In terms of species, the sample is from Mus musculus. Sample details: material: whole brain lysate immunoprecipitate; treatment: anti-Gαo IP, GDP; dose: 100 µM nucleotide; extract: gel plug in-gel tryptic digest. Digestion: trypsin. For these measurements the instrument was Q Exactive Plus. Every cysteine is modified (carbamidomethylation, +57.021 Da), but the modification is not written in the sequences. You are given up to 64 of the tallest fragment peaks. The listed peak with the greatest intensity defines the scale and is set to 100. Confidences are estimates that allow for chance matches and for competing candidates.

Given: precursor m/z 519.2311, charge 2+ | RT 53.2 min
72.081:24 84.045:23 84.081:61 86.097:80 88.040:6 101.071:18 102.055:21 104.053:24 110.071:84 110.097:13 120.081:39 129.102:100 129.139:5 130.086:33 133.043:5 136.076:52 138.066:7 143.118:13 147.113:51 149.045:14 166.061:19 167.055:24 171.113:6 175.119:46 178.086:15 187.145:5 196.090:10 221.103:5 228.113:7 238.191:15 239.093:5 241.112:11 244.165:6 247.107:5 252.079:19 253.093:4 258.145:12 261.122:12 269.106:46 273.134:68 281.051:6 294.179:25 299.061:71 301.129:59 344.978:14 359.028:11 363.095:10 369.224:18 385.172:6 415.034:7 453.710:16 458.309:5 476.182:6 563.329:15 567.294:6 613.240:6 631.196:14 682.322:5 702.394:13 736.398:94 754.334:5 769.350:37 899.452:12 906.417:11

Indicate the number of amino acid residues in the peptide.
The peptide has 8 residues.

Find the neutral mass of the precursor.
A neutral mass of 1036.448 Da follows from (m/z − 1.00728) × 2.

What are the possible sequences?
1. MHSDCIFK 99%

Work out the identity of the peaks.
84.081 -> immonium K-NH3; 86.097 -> immonium L/I; 88.040 -> immonium D; 104.053 -> immonium M; 110.071 -> immonium H; 120.081 -> immonium F; 129.102 -> y_1-H2O; 130.086 -> y_1-NH3; 133.043 -> immonium C(cam); 147.113 -> y_1; 241.112 -> a_2; 269.106 -> b_2; 294.179 -> y_2; 363.095 -> int SDC; 453.710 -> y_7 2+; 476.182 -> int SDCI; 567.294 -> y_4; 631.196 -> b_5; 682.322 -> y_5; 769.350 -> y_6; 906.417 -> y_7

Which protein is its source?
Pituitary adenylate cyclase-activating polypeptide type I receptor (Adcyap1r1, P70205), residues 21 to 28.

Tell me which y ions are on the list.
y1, y2, y4, y5, y6 and y7.